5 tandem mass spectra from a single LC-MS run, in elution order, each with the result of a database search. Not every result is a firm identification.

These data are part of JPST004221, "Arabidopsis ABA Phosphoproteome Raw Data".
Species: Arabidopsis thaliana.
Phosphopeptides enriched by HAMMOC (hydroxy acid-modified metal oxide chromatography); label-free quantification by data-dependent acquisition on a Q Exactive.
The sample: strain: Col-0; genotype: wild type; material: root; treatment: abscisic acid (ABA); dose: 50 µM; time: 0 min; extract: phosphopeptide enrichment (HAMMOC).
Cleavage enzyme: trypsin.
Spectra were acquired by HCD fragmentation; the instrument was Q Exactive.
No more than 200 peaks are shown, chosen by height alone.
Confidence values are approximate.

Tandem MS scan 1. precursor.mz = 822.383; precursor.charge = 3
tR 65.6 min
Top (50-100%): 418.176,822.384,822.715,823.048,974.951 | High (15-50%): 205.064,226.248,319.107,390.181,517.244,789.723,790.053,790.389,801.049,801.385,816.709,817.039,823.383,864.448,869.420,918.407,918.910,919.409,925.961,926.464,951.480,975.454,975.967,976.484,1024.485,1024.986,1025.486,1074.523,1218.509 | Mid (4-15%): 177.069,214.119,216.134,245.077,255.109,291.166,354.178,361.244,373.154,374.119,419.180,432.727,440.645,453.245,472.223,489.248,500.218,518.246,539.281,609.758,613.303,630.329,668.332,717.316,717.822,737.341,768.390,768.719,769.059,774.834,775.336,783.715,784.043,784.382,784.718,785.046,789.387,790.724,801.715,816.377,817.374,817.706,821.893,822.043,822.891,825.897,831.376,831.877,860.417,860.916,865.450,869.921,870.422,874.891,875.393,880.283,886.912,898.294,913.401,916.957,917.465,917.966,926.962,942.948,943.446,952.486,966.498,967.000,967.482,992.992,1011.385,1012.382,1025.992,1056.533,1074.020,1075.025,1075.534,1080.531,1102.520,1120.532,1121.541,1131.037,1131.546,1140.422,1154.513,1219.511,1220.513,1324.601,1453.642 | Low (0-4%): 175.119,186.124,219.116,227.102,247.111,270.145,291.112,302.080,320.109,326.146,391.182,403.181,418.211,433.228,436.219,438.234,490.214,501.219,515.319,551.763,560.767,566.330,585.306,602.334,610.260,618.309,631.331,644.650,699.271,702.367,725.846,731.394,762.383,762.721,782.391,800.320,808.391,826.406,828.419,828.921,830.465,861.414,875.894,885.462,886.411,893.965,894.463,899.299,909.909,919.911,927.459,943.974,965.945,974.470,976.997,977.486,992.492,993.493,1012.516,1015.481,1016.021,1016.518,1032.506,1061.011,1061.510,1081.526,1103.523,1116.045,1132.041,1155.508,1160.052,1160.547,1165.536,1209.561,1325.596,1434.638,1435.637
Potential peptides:
  M(ox)GNVVISSLDSKPGM(ox)SQS(ph)SSTLK (40%)
  M(ox)GNVVISSLDSKPGM(ox)SQSS(ph)STLK (20%)
  M(ox)GNVVISSLDSKPGM(ox)S(ph)QSSSTLK (20%)
  M(ox)GNVVISSLDSKPGM(ox)SQSSS(ph)TLK (15%)
Localization is not certain.
Peak labels (best match):
  177.069 a2+
  186.124 NV-CO internal
  205.064 b2+
  214.119 NV internal
  216.134 SK internal
  255.109 b3-CH4SO+
  291.112 a3+
  302.080 b3-NH3+
  319.107 b3+
  320.109 b3+ iso1
  354.178 b4-CH4SO+
  361.244 y3+
  390.181 a4+
  391.182 a4+ iso1
  403.181 SSLD internal
  418.176 b4+
  419.180 b4+ iso1
  453.245 b5-CH4SO+
  489.248 a5+
  500.218 b5-NH3+
  501.219 b5-NH3+ iso1
  517.244 b5+
  518.246 b5+ iso1
  560.767 y11-H3PO4++
  566.330 b6-CH4SO+
  602.334 a6+
  609.758 y11++
  610.260 y11++ iso1
  613.303 b6-NH3+
  630.329 b6+
  631.331 b6+ iso1
  668.332 y13-H3PO4++
  717.316 y13++
  717.822 y13++ iso1
  725.846 y14-H3PO4++
  774.834 y14++
  775.336 y14++ iso1
  782.391 y15-H3PO4++
  789.723 precursor-H3PO4+++
  790.053 precursor-H3PO4+++ iso1
  790.389 precursor-H3PO4+++ iso2
  790.724 precursor-H3PO4+++ iso3
  801.049 precursor-CH4SO+++
  801.385 precursor-CH4SO+++ iso1
  801.715 precursor-CH4SO+++ iso2
  816.377 precursor-H2O+++
  816.709 precursor-NH3+++
  817.039 precursor-NH3+++ iso1
  817.374 precursor-NH3+++ iso2
  817.706 precursor-NH3+++ iso3
  822.384 precursor+++
  822.715 precursor+++ iso1
  823.048 precursor+++ iso2
  823.383 precursor+++ iso3
  825.897 y16-H3PO4++
  826.406 y16-H3PO4++ iso1
  831.376 y15++
  831.877 y15++ iso1
  869.420 y17-H3PO4++
  869.921 y17-H3PO4++ iso1
  870.422 y17-H3PO4++ iso2
  874.891 y16++
  875.393 y16++ iso1
  875.894 y16++ iso2
  886.411 y17-CH4SO++
  886.912 y17-CH4SO++ iso1
  918.407 y17++
  918.910 y17++ iso1
  919.409 y17++ iso2
  919.911 y17++ iso3
  925.961 y18-H3PO4++
  926.464 y18-H3PO4++ iso1
  926.962 y18-H3PO4++ iso2
  927.459 y18-H3PO4++ iso3
  942.948 y18-CH4SO++
  943.446 y18-CH4SO++ iso1
  965.945 y18-H2O++
  974.951 y18++
  975.454 y18++ iso1
  992.492 y19-CH4SO++
  992.992 y19-CH4SO++ iso1
  993.493 y19-CH4SO++ iso2
  1015.481 b10-NH3+
  1024.485 y19++
  1024.986 y19++ iso1
  1025.486 y19++ iso2
  1025.992 y19++ iso3
  1032.506 b10+
  1074.020 y20++
  1074.523 y20++ iso1
  1075.025 y20++ iso2
  1075.534 y20++ iso3
  1120.532 y11-H3PO4+
  1121.541 y11-H3PO4+ iso1
  1131.037 y21++
  1131.546 y21++ iso1
  1132.041 y21++ iso2
  1154.513 y11-CH4SO+
  1155.508 y11-CH4SO+ iso1
  1218.509 y11+
  1219.511 y11+ iso1
  1220.513 y11+ iso2

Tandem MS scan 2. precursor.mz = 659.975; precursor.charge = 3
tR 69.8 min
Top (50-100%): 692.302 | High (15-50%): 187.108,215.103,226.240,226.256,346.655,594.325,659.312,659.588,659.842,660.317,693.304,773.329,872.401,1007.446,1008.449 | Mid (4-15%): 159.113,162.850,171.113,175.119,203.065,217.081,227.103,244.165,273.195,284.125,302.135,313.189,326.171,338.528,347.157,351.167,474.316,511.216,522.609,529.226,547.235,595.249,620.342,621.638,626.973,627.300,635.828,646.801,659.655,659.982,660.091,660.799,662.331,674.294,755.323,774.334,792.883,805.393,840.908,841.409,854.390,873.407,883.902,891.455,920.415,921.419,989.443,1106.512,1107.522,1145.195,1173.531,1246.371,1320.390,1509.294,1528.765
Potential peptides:
  VDSSASPEVVSDLPPSS(ph)PK (95%)
Calculated mass: 1976.8980 Da
Matched intensity: 57%
Peak labels:
  187.108 a2+
  203.065 DS internal
  215.103 b2+
  227.103 PE internal
  244.165 y2+
  284.125 b3-H2O+
  302.135 b3+
  313.189 y3-H3PO4+
  326.171 PEV internal
  346.655 y6++
  347.157 y6++ iso1
  529.226 b6-H2O+
  547.235 b6+
  594.325 y6-H3PO4+
  595.249 y5+
  627.300 PEVVSD internal
  674.294 y6-H2O+
  692.302 y6+
  693.304 y6+ iso1
  755.323 b8-H2O+
  773.329 b8+
  774.334 b8+ iso1
  805.393 y7+
  854.390 b9-H2O+
  872.401 b9+
  873.407 b9+ iso1
  920.415 y8+
  921.419 y8+ iso1
  989.443 y9-H2O+
  1007.446 y9+
  1008.449 y9+ iso1
  1106.512 y10+
  1107.522 y10+ iso1
  1173.531 b12+

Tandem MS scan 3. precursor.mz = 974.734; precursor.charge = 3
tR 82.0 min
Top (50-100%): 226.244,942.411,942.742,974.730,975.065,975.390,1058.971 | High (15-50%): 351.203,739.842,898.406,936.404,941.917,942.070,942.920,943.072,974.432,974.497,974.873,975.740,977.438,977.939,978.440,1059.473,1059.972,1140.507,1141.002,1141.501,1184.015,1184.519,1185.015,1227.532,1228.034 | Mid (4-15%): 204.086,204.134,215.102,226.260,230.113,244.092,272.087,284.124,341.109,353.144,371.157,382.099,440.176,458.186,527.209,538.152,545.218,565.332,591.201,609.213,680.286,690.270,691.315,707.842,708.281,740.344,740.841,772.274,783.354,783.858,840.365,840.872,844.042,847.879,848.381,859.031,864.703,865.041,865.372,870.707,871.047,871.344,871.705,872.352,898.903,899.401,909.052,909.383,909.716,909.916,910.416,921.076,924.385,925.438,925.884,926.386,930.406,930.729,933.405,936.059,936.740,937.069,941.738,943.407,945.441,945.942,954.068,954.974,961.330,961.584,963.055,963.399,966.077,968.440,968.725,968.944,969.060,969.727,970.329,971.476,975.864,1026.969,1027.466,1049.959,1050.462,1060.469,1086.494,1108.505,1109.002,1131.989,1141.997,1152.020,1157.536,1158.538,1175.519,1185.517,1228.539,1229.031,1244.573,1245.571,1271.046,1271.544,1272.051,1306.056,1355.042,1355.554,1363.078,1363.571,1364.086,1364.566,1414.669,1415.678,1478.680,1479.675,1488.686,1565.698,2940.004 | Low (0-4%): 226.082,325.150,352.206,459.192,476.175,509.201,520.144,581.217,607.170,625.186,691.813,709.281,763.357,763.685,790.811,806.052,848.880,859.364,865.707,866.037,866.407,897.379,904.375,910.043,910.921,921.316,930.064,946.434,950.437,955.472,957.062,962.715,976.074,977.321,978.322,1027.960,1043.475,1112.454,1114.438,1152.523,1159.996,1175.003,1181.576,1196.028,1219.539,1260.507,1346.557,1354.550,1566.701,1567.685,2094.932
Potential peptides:
  VDS(ph)SSSYYASTESPHSADMQM(ox)TLFGK (55%)
  VDS(ph)SSSYYASTESPHSADM(ox)QMTLFGK (40%)
Localization is not certain.
Peak labels (best match):
  204.134 y2+
  215.102 b2+
  284.124 b3-H3PO4+
  351.203 y3+
  352.206 y3+ iso1
  371.157 b4-H3PO4+
  382.099 b3+
  458.186 b5-H3PO4+
  459.192 b5-H3PO4+ iso1
  538.152 b5-H2O+
  545.218 b6-H3PO4+
  565.332 y5+
  625.186 b6-H2O+
  691.315 y12++
  691.813 y12++ iso1
  707.842 y13-CH4SO++
  708.281 b7-H3PO4+
  709.281 b7-H3PO4+ iso1
  739.842 y13++
  740.344 y13++ iso1
  740.841 y13++ iso2
  783.354 y14++
  783.858 y14++ iso1
  847.879 y15++
  848.381 y15++ iso1
  848.880 y15++ iso2
  866.407 y16-CH4SO++
  871.344 b8-H3PO4+
  872.352 b8-H3PO4+ iso1
  898.406 y16++
  898.903 y16++ iso1
  899.401 y16++ iso2
  909.916 y17-CH4SO++
  910.416 y17-CH4SO++ iso1
  910.921 y17-CH4SO++ iso2
  933.405 y17-NH3++
  941.917 y17++
  942.070 precursor-H3PO4+++
  942.411 precursor-H3PO4+++ iso1
  942.742 precursor-H3PO4+++ iso2
  943.072 precursor-H3PO4+++ iso3
  945.441 y18-CH4SO++
  945.942 y18-CH4SO++ iso1
  968.440 y18-H2O++
  968.725 precursor-H2O+++
  968.944 y18-H2O++ iso1
  969.060 precursor-H2O+++ iso1
  971.476 y8+
  974.730 precursor+++
  975.065 precursor+++ iso1
  977.438 y18++
  977.939 y18++ iso1
  978.440 y18++ iso2
  1026.969 y19-CH4SO++
  1027.466 y19-CH4SO++ iso1
  1027.960 y19-CH4SO++ iso2
  1049.959 y19-H2O++
  1050.462 y19-H2O++ iso1
  1058.971 y19++
  1059.473 y19++ iso1
  1059.972 y19++ iso2
  1060.469 y19++ iso3
  1086.494 y9+
  1108.505 y20-CH4SO++
  1109.002 y20-CH4SO++ iso1
  1131.989 y20-NH3++
  1140.507 y20++
  1141.002 y20++ iso1
  1141.501 y20++ iso2
  1141.997 y20++ iso3
  1152.020 y21-CH4SO++
  1152.523 y21-CH4SO++ iso1
  1157.536 y10+
  1158.538 y10+ iso1
  1175.003 y21-H2O++
  1184.015 y21++
  1184.519 y21++ iso1
  1185.015 y21++ iso2
  1185.517 y21++ iso3
  1227.532 y22++
  1228.034 y22++ iso1
  1228.539 y22++ iso2
  1229.031 y22++ iso3
  1244.573 y11+
  1245.571 y11+ iso1
  1271.046 y23++
  1271.544 y23++ iso1
  1272.051 y23++ iso2
  1354.550 y24++
  1355.042 y24++ iso1
  1355.554 y24++ iso2
  1363.078 y25-H3PO4++
  1363.571 y25-H3PO4++ iso1
  1414.669 y13-CH4SO+
  1415.678 y13-CH4SO+ iso1
  1478.680 y13+
  1479.675 y13+ iso1
  1565.698 y14+
  1566.701 y14+ iso1

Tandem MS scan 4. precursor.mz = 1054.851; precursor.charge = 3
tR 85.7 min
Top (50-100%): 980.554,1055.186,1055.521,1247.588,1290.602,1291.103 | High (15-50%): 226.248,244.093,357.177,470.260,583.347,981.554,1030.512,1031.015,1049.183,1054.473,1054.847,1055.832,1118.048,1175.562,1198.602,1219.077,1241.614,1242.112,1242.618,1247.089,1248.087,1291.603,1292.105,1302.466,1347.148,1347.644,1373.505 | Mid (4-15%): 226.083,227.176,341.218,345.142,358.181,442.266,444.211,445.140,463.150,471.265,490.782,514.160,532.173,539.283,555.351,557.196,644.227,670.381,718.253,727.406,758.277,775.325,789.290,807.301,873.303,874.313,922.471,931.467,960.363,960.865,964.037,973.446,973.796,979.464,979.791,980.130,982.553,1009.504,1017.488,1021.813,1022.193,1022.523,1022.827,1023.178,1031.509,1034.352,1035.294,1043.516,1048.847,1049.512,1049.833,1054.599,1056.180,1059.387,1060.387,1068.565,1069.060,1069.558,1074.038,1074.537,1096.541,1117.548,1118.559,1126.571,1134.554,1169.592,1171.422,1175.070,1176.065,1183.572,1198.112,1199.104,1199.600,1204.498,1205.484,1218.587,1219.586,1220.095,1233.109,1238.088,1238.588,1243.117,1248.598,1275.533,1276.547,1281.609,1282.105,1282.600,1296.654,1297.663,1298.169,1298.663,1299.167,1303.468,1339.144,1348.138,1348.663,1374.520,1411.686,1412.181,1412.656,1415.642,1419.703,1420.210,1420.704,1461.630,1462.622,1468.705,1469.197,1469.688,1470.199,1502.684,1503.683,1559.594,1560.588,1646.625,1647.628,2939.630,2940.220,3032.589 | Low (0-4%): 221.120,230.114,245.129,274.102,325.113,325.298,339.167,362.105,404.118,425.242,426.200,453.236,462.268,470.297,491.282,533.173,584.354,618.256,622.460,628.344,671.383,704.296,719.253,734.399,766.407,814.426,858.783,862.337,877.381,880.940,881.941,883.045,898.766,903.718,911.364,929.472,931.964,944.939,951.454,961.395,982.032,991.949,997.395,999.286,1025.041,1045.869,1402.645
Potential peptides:
  LINELSGSDSSPTTNTIERS(ph)PPPVQSLSR (70%)
  LINELSGSDSSPTT(ph)NTIERSPPPVQSLSR (10%)
  LINELSGSDSSPTTNT(ph)IERSPPPVQSLSR (10%)
Localization is not certain.
Peak labels (best match):
  226.083 NE-H2O internal
  227.176 b2+
  244.093 NE internal
  245.129 y2-NH3+
  339.167 INE-H2O internal
  341.218 b3+
  357.177 INE internal
  358.181 INE internal iso1
  442.266 a4+
  444.211 NELS internal
  453.236 b4-NH3+
  462.268 y4+
  470.260 b4+
  471.265 b4+ iso1
  490.782 y9++
  491.282 y9++ iso1
  555.351 a5+
  583.347 b5+
  584.354 b5+ iso1
  670.381 b6+
  671.383 b6+ iso1
  727.406 b7+
  814.426 b8+
  880.940 y15++
  922.471 y16-H2O++
  929.472 b9+
  931.467 y16++
  931.964 y16++ iso1
  979.464 y27+++
  979.791 y27+++ iso1
  980.130 y27+++ iso2
  980.554 y9+
  981.554 y9+ iso1
  982.553 y9+ iso2
  1022.193 precursor-H3PO4+++
  1022.523 precursor-H3PO4+++ iso1
  1025.041 y19-H3PO4++
  1030.512 y18++
  1031.015 y18++ iso1
  1031.509 y18++ iso2
  1048.847 precursor-H2O+++
  1049.183 precursor-NH3+++
  1049.512 precursor-NH3+++ iso1
  1054.847 precursor+++
  1055.186 precursor+++ iso1
  1055.521 precursor+++ iso2
  1068.565 y20-H3PO4++
  1069.060 y20-H3PO4++ iso1
  1069.558 y20-H3PO4++ iso2
  1074.038 y19++
  1074.537 y19++ iso1
  1117.548 y20++
  1118.048 y20++ iso1
  1118.559 y20++ iso2
  1169.592 y22-H3PO4++
  1175.070 y21++
  1183.572 b12-NH3+
  1198.112 y23-H3PO4++
  1218.587 y22++
  1238.088 y23-H2O++
  1238.588 y23-H2O++ iso1
  1241.614 y24-H3PO4++
  1242.112 y24-H3PO4++ iso1
  1242.618 y24-H3PO4++ iso2
  1243.117 y24-H3PO4++ iso3
  1247.089 y23++
  1247.588 y23++ iso1
  1248.087 y23++ iso2
  1248.598 y23++ iso3
  1281.609 y24-H2O++
  1282.105 y24-H2O++ iso1
  1282.600 y24-H2O++ iso2
  1290.602 y24++
  1291.103 y24++ iso1
  1291.603 y24++ iso2
  1292.105 y24++ iso3
  1347.148 y25++
  1347.644 y25++ iso1
  1348.138 y25++ iso2
  1402.645 b14+
  1411.686 y26++
  1412.181 y26++ iso1
  1415.642 y12-NH3+
  1419.703 y27-H3PO4++
  1420.210 y27-H3PO4++ iso1
  1420.704 y27-H3PO4++ iso2
  1468.705 y27++
  1469.197 y27++ iso1
  1469.688 y27++ iso2
  1470.199 y27++ iso3

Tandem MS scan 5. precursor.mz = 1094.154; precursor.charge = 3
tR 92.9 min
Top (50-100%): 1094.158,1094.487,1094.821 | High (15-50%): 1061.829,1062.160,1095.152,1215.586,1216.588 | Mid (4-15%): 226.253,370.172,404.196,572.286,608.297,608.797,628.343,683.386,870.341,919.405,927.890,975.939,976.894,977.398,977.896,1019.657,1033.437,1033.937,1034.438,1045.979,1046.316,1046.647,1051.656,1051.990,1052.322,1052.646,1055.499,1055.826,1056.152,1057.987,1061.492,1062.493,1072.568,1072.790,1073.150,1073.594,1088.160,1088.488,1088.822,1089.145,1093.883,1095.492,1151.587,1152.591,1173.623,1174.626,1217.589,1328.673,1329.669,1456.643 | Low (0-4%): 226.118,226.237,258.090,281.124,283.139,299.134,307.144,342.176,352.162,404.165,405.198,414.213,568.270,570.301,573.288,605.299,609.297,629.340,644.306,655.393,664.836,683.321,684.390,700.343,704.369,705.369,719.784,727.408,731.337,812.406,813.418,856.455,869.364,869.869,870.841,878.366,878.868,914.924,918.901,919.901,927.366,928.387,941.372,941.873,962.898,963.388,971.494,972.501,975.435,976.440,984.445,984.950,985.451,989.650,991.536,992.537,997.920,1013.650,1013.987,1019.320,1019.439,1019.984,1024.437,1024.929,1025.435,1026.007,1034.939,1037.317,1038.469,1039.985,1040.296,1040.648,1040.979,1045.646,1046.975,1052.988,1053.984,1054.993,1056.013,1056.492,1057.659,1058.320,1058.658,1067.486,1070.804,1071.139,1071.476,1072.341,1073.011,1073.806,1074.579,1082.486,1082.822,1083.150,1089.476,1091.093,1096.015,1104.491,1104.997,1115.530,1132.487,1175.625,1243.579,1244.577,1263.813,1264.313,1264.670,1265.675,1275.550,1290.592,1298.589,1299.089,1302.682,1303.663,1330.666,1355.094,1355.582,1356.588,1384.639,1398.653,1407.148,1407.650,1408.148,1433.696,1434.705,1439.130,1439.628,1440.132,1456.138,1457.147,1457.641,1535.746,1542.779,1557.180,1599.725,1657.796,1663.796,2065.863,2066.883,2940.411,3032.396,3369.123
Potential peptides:
  APGGSPTYSTGSS(ph)AHWDNVIPM(ox)GTLQPAPC(cam)K (30%)
  APGGSPTYSTGS(ph)SAHWDNVIPM(ox)GTLQPAPC(cam)K (30%)
  APGGSPTYS(ph)TGSSAHWDNVIPM(ox)GTLQPAPC(cam)K (25%)
  APGGSPTYST(ph)GSSAHWDNVIPM(ox)GTLQPAPC(cam)K (10%)
Localization is not certain.
Peak labels (best match):
  226.118 b3+
  258.090 PC(cam) internal
  283.139 b4+
  299.134 PGGS internal
  307.144 y2+
  342.176 a5+
  352.162 b5-H2O+
  370.172 b5+
  404.196 y3+
  405.198 y3+ iso1
  568.270 b7+
  572.286 y5+
  573.288 y5+ iso1
  608.297 y11++
  608.797 y11++ iso1
  609.297 y11++ iso2
  644.306 PM(ox)GTLQ internal
  664.836 y12++
  683.321 y6-NH3+
  700.343 y6+
  719.784 b15++
  731.337 b8+
  870.341 b17++
  870.841 b17++ iso1
  878.366 b18-H3PO4++
  878.868 b18-H3PO4++ iso1
  919.405 b10+
  927.366 b18++
  971.494 y9+
  972.501 y9+ iso1
  976.894 b19++
  977.398 b19++ iso1
  977.896 b19++ iso2
  984.445 b20-H3PO4++
  984.950 b20-H3PO4++ iso1
  985.451 b20-H3PO4++ iso2
  1024.437 b20-H2O++
  1024.929 b20-NH3++
  1025.435 b20-NH3++ iso1
  1033.437 b20++
  1033.937 b20++ iso1
  1034.438 b20++ iso2
  1034.939 b20++ iso3
  1061.492 precursor-H3PO4+++
  1061.829 precursor-H3PO4+++ iso1
  1062.160 precursor-H3PO4+++ iso2
  1062.493 precursor-H3PO4+++ iso3
  1088.160 precursor-H2O+++
  1088.488 precursor-H2O+++ iso1
  1088.822 precursor-H2O+++ iso2
  1094.158 precursor+++
  1094.487 precursor+++ iso1
  1094.821 precursor+++ iso2
  1095.152 precursor+++ iso3
  1132.487 b13-H3PO4+
  1151.587 y11-CH4SO+
  1152.591 y11-CH4SO+ iso1
  1215.586 y11+
  1216.588 y11+ iso1
  1217.589 y11+ iso2
  1264.670 y12-CH4SO+
  1265.675 y12-CH4SO+ iso1
  1275.550 y23++
  1328.673 y12+
  1329.669 y12+ iso1
  1330.666 y12+ iso2
  1355.094 b26++
  1407.148 y26-H3PO4++
  1407.650 y26-H3PO4++ iso1
  1408.148 y26-H3PO4++ iso2
  1439.130 b28++
  1439.628 b28++ iso1
  1440.132 b28++ iso2
  1456.138 y26++
  1456.643 y26++ iso1
  1457.147 y26++ iso2
  1457.641 y26++ iso3
  2065.863 b20+
  2066.883 b20+ iso1